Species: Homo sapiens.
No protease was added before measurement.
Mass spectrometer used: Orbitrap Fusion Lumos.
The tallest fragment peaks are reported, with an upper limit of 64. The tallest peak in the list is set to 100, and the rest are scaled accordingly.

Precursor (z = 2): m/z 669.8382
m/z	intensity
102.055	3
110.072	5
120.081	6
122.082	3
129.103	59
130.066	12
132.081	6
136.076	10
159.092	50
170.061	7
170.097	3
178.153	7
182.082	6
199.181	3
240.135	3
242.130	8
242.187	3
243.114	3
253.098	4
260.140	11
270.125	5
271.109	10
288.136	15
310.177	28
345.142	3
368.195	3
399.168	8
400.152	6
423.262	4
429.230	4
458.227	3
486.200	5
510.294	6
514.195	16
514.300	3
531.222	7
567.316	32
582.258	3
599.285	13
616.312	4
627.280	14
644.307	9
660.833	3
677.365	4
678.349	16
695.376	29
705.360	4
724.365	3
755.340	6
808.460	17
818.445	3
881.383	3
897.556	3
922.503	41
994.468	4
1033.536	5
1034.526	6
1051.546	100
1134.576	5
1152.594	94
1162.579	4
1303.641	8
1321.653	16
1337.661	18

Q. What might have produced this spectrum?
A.
* WTENIQGSIKY (confidence 99%)

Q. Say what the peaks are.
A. 182.082 y1, 310.177 y2, 423.262 y3, 510.294 y4, 567.316 y5, 695.376 y6, 808.460 y7, 922.503 y8, 1051.546 y9, 1152.594 y10, 288.136 b2, 531.222 b4, 644.307 b5, 677.365 y6-18, 678.349 y6-17, 1033.536 y9-18, 1034.526 y9-17, 1134.576 y10-18, 270.125 b2-18, 399.168 b3-18, 514.195 b4-17, 627.280 b5-17, 755.340 b6-17, 260.140 a2, 616.312 a5, 660.833 precursor-18^2, 242.187 internal IK, 345.142 internal TEN, 458.227 internal TENI, 102.055 Imm-E, 136.076 Imm-Y, 159.092 Imm-W

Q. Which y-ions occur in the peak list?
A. y1, y2, y3, y4, y5, y6, y7, y8, y9 and y10.

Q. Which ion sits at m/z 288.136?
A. Ion b2 is the peak at m/z 288.136: the first 2 residues (WT), charge 1+.

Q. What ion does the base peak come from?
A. The peak at m/z 1051.546 is assigned to y9, which represents the last 9 residues (ENIQGSIKY), charge 1+.

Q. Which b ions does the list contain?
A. b2, b4 and b5.